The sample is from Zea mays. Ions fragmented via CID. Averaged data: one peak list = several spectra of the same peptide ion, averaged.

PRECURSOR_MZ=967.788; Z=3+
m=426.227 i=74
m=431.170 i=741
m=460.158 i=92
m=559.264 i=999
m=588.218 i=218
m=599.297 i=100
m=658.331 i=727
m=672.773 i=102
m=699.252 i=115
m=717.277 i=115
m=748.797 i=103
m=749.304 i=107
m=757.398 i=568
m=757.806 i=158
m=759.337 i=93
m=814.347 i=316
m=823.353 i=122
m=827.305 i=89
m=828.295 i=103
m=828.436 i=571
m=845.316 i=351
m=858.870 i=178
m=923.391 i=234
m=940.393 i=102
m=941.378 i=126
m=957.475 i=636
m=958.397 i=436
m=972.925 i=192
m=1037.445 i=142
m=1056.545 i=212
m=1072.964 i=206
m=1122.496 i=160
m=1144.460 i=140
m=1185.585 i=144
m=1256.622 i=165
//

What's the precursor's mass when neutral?
It comes to 2900.342 Da, via (m/z − 1.00728) × 3.

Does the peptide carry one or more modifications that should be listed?
Nope.

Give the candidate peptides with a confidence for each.
* ESNEQGAEIGEAESTIAEVEAVVKPAED	near certain, 99%

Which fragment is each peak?
426.227: int(KPAE)
431.170: y4
460.158: b4
559.264: y5
588.218: b5
658.331: y6
699.252: b7-NH3
757.398: y7
827.305: b8-H2O
828.295: b8-NH3
828.436: y8
845.316: b8
940.393: b9-H2O
941.378: b9-NH3
957.475: y9
958.397: b9
1056.545: y10
1144.460: b11
1185.585: y11
1256.622: y12

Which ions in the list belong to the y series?
y4, y5, y6, y7, y8, y9, y10, y11 and y12.

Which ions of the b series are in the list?
b4, b5, b8, b9 and b11.

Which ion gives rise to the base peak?
For m/z 559.264, the assignment is y5: the last 5 residues (KPAED), charge 1+.

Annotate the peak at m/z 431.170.
Identity of m/z 431.170: y4 - the last 4 residues (PAED), charge 1+.